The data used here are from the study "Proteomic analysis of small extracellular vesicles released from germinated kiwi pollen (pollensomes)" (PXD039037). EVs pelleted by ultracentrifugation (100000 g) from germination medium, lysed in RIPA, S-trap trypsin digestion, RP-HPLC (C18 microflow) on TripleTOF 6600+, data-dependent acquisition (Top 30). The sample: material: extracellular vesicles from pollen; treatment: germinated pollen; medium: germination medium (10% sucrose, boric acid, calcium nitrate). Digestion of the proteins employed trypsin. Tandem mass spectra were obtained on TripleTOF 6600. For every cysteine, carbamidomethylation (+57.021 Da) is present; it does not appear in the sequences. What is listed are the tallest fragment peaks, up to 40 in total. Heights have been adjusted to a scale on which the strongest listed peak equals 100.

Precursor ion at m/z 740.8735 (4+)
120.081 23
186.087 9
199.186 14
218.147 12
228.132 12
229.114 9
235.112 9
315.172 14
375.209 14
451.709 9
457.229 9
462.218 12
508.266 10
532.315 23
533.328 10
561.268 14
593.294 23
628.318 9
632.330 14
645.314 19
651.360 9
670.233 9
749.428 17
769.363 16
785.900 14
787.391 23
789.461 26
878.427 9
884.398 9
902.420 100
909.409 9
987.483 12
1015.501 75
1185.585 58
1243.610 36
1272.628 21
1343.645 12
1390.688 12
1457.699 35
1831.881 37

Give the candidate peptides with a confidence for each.
KGEGSSVAADLIDFLNASPTAFHAVDEAK [0.99]

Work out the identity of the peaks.
120.081 is immonium F, 186.087 is int(NA), 218.147 is y2, 228.132 is int(LN), 315.172 is b3, 451.709 is b10²⁺, 457.229 is int(DLID), 462.218 is y4, 508.266 is b11²⁺, 593.294 is y11²⁺, 632.330 is y6, 645.314 is b7, 785.900 is y15²⁺, 787.391 is b9, 884.398 is b10-H2O, 902.420 is b10, 987.483 is y9, 1015.501 is b11, 1185.585 is y11, 1243.610 is b13, 1272.628 is y12, 1343.645 is y13, 1390.688 is b14, 1457.699 is y14

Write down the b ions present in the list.
b3, b7, b9, b10, b11, b13 and b14.